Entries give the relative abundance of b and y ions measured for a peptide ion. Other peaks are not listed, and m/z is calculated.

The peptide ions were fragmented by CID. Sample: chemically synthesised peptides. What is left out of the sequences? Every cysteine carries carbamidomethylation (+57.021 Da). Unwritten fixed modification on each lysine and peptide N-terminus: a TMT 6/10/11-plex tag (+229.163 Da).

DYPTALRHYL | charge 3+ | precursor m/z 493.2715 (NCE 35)
mz[295.165]=18 "y(2)+",
mz[345.197]=22 "b(1)+",
mz[351.208]=4 "y(5)++",
mz[386.727]=4 "y(6)++",
mz[432.224]=4 "y(3)+",
mz[437.251]=2 "y(7)++",
mz[485.777]=2 "y(8)++",
mz[508.260]=23 "b(2)+",
mz[523.795]=19 "b(7)++",
mz[567.309]=15 "y(9)++",
mz[588.325]=9 "y(4)+",
mz[592.325]=100 "b(8)++",
mz[605.313]=6 "b(3)+",
mz[673.856]=50 "b(9)++",
mz[701.409]=13 "y(5)+",
mz[706.361]=5 "b(4)+",
mz[772.446]=14 "y(6)+",
mz[777.398]=5 "b(5)+",
mz[873.494]=5 "y(7)+",
mz[890.482]=1 "b(6)+"

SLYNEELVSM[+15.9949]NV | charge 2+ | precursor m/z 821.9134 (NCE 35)
mz[379.165]=4 "y(3)+",
mz[430.286]=2 "b(2)+",
mz[466.197]=33 "y(4)+",
mz[565.265]=8 "y(5)+",
mz[593.350]=5 "b(3)+",
mz[678.349]=7 "y(6)+",
mz[707.393]=3 "b(4)+",
mz[807.392]=3 "y(7)+",
mz[836.435]=3 "b(5)+",
mz[936.434]=2 "y(8)+",
mz[965.478]=10 "b(6)+",
mz[1050.477]=3 "y(9)+",
mz[1078.562]=22 "b(7)+",
mz[1177.630]=100 "b(8)+",
mz[1264.662]=8 "b(9)+",
mz[1411.698]=7 "b(10)+"

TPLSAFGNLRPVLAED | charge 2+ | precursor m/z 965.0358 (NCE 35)
mz[331.218]=21 "b(1)+",
mz[447.209]=2 "y(4)+",
mz[456.761]=2 "y(8)++",
mz[513.783]=4 "y(9)++",
mz[541.355]=10 "b(3)+",
mz[542.293]=2 "y(10)++",
mz[615.828]=3 "y(11)++",
mz[628.387]=13 "b(4)+",
mz[643.330]=20 "y(6)+",
mz[643.875]=9 "b(10)++",
mz[692.401]=2 "b(11)++",
mz[694.862]=2 "y(13)++",
mz[699.424]=14 "b(5)+",
mz[741.935]=8 "b(12)++",
mz[751.404]=4 "y(14)++",
mz[798.477]=23 "b(13)++",
mz[799.431]=18 "y(7)+",
mz[833.996]=21 "b(14)++",
mz[846.492]=12 "b(6)+",
mz[898.517]=100 "b(15)++",
mz[903.514]=11 "b(7)+",
mz[912.515]=16 "y(8)+",
mz[1017.557]=8 "b(8)+",
mz[1026.558]=4 "y(9)+",
mz[1083.579]=19 "y(10)+",
mz[1130.641]=8 "b(9)+",
mz[1230.648]=22 "y(11)+",
mz[1286.742]=11 "b(10)+",
mz[1301.685]=14 "y(12)+",
mz[1388.717]=17 "y(13)+",
mz[1501.801]=4 "y(14)+",
mz[1598.854]=81 "y(15)+",
mz[1666.984]=1 "b(14)+"

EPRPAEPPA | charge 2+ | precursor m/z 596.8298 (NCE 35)
mz[187.108]=8 "y(2)+",
mz[284.160]=33 "y(3)+",
mz[359.213]=38 "b(1)+",
mz[390.732]=10 "b(5)++",
mz[455.253]=100 "b(6)++",
mz[503.780]=23 "b(7)++",
mz[552.306]=19 "b(8)++",
mz[581.293]=10 "y(6)+",
mz[612.367]=5 "b(3)+",
mz[737.394]=2 "y(7)+",
mz[780.457]=5 "b(5)+",
mz[834.447]=69 "y(8)+",
mz[909.499]=44 "b(6)+",
mz[1006.552]=2 "b(7)+"

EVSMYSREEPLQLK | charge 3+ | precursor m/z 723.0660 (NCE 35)
mz[359.213]=19 "b(1)+",
mz[376.276]=29 "y(1)+",
mz[414.281]=9 "y(5)++",
mz[458.281]=12 "b(2)+",
mz[489.360]=25 "y(2)+",
mz[541.779]=9 "b(7)++",
mz[543.324]=1 "y(7)++",
mz[545.313]=10 "b(3)+",
mz[606.300]=24 "b(8)++",
mz[617.418]=20 "y(3)+",
mz[621.374]=4 "y(8)++",
mz[664.890]=7 "y(9)++",
mz[670.821]=65 "b(9)++",
mz[676.354]=17 "b(4)+",
mz[730.502]=6 "y(4)+",
mz[746.422]=4 "y(10)++",
mz[775.890]=9 "b(11)++",
mz[811.942]=8 "y(11)++",
mz[827.555]=100 "y(5)+",
mz[839.417]=35 "b(5)+",
mz[855.458]=42 "y(12)++",
mz[896.461]=24 "b(13)++",
mz[904.993]=64 "y(13)++",
mz[926.449]=8 "b(6)+",
mz[956.598]=8 "y(6)+",
mz[1085.640]=8 "y(7)+",
mz[1211.593]=1 "b(8)+",
mz[1340.635]=5 "b(9)+",
mz[1550.772]=1 "b(11)+",
mz[1678.831]=2 "b(12)+"

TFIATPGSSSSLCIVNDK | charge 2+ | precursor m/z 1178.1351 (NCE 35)
mz[331.218]=1 "b(1)+",
mz[376.276]=17 "y(1)+",
mz[478.286]=21 "b(2)+",
mz[491.303]=3 "y(2)+",
mz[591.370]=35 "b(3)+",
mz[605.346]=11 "y(3)+",
mz[662.407]=37 "b(4)+",
mz[704.414]=10 "y(4)+",
mz[719.874]=14 "y(11)++",
mz[763.455]=60 "b(5)+",
mz[796.911]=5 "y(13)++",
mz[817.498]=5 "y(5)+",
mz[847.435]=5 "y(14)++",
mz[917.529]=3 "b(7)+",
mz[977.529]=12 "y(6)+",
mz[1004.561]=5 "b(8)+",
mz[1090.613]=7 "y(7)+",
mz[1091.593]=7 "b(9)+",
mz[1264.677]=9 "y(9)+",
mz[1265.657]=5 "b(11)+",
mz[1351.709]=9 "y(10)+",
mz[1378.742]=5 "b(12)+",
mz[1438.741]=5 "y(11)+",
mz[1495.762]=6 "y(12)+",
mz[1538.772]=4 "b(13)+",
mz[1592.815]=100 "y(13)+",
mz[1651.856]=5 "b(14)+",
mz[1693.863]=22 "y(14)+",
mz[1750.925]=7 "b(15)+",
mz[1764.900]=16 "y(15)+",
mz[1864.968]=2 "b(16)+",
mz[1877.984]=3 "y(16)+",
mz[1979.995]=13 "b(17)+"

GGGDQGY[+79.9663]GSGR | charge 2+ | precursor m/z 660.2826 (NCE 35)
mz[232.140]=2 "y(2)+",
mz[287.192]=2 "b(1)+",
mz[319.172]=1 "y(3)+",
mz[344.213]=3 "b(2)+",
mz[376.194]=5 "y(4)+",
mz[401.235]=3 "b(3)+",
mz[460.169]=1 "y(8)++",
mz[516.262]=100 "b(4)+",
mz[517.190]=17 "y(10)++",
mz[619.224]=4 "y(5)+",
mz[644.320]=10 "b(5)+",
mz[676.245]=4 "y(6)+",
mz[701.342]=6 "b(6)+",
mz[804.304]=3 "y(7)+",
mz[919.331]=3 "y(8)+",
mz[944.371]=8 "b(7)+",
mz[976.352]=3 "y(9)+",
mz[1001.393]=3 "b(8)+",
mz[1033.374]=5 "y(10)+",
mz[1088.425]=2 "b(9)+",
mz[1145.446]=6 "b(10)+"

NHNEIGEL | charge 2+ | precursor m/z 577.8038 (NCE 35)
mz[318.166]=2 "y(3)+",
mz[362.682]=27 "b(4)++",
mz[419.224]=27 "b(5)++",
mz[431.250]=4 "y(4)+",
mz[447.735]=17 "b(6)++",
mz[481.272]=5 "b(2)+",
mz[512.256]=100 "b(7)++",
mz[560.293]=35 "y(5)+",
mz[595.315]=2 "b(3)+",
mz[724.358]=11 "b(4)+",
mz[837.442]=9 "b(5)+",
mz[894.463]=3 "b(6)+"

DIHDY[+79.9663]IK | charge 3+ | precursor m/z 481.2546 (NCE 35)
mz[298.174]=22 "b(3)++",
mz[345.197]=77 "b(1)+",
mz[355.687]=83 "b(4)++",
mz[376.276]=62 "y(1)+",
mz[424.212]=38 "y(4)++",
mz[458.281]=32 "b(2)+",
mz[489.360]=43 "y(2)+",
mz[492.741]=16 "y(5)++",
mz[533.744]=6 "b(6)++",
mz[549.283]=100 "y(6)++",
mz[595.340]=45 "b(3)+",
mz[710.367]=4 "b(4)+",
mz[732.389]=18 "y(3)+",
mz[847.416]=20 "y(4)+"